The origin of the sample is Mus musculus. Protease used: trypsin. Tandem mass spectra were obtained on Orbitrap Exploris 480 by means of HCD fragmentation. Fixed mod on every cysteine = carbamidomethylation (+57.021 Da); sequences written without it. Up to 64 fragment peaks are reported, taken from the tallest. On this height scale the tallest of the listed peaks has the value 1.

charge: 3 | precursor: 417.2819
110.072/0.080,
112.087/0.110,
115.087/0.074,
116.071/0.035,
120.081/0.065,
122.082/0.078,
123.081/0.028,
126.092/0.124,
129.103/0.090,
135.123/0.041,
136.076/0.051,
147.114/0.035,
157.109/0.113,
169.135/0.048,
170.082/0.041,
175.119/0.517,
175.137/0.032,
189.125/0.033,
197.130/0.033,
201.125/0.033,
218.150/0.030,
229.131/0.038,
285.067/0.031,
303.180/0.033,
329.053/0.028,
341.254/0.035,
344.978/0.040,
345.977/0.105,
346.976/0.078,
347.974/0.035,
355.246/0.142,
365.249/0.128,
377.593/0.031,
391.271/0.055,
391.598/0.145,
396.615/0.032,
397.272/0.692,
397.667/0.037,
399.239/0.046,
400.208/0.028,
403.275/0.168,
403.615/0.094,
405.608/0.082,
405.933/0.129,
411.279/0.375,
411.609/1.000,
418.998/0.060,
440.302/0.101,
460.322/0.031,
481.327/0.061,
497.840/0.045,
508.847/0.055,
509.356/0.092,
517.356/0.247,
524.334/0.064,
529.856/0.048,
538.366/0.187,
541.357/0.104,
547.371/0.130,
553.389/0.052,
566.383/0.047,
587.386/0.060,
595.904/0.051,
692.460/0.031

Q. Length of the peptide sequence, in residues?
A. It contains 10 residues.

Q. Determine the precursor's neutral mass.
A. Neutral mass: 1248.824 Da; formula: (m/z − 1.00728) × 3.

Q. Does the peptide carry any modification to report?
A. No.

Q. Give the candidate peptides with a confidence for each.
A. RVIAIRPIRR (99%)

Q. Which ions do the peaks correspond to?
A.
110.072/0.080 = none,
112.087/0.110 = immonium R-NH3,
115.087/0.074 = none,
116.071/0.035 = none,
120.081/0.065 = none,
122.082/0.078 = none,
123.081/0.028 = none,
126.092/0.124 = none,
129.103/0.090 = none,
135.123/0.041 = none,
136.076/0.051 = none,
147.114/0.035 = none,
157.109/0.113 = y1-H2O,
169.135/0.048 = none,
170.082/0.041 = none,
175.119/0.517 = y1,
175.137/0.032 = none,
189.125/0.033 = none,
197.130/0.033 = none,
201.125/0.033 = none,
218.150/0.030 = none,
229.131/0.038 = none,
285.067/0.031 = none,
303.180/0.033 = none,
329.053/0.028 = none,
341.254/0.035 = none,
344.978/0.040 = none,
345.977/0.105 = none,
346.976/0.078 = none,
347.974/0.035 = none,
355.246/0.142 = b6(2+),
365.249/0.128 = y9(3+),
377.593/0.031 = none,
391.271/0.055 = none,
391.598/0.145 = none,
396.615/0.032 = none,
397.272/0.692 = none,
397.667/0.037 = none,
399.239/0.046 = none,
400.208/0.028 = none,
403.275/0.168 = none,
403.615/0.094 = none,
405.608/0.082 = none,
405.933/0.129 = none,
411.279/0.375 = prec-H2O(3+),
411.609/1.000 = prec-NH3(3+),
418.998/0.060 = none,
440.302/0.101 = b4,
460.322/0.031 = b8(2+),
481.327/0.061 = none,
497.840/0.045 = y8(2+),
508.847/0.055 = none,
509.356/0.092 = none,
517.356/0.247 = none,
524.334/0.064 = y4-NH3,
529.856/0.048 = b9-NH3(2+),
538.366/0.187 = b9(2+),
541.357/0.104 = y4,
547.371/0.130 = y9(2+),
553.389/0.052 = b5,
566.383/0.047 = none,
587.386/0.060 = none,
595.904/0.051 = none,
692.460/0.031 = b6-NH3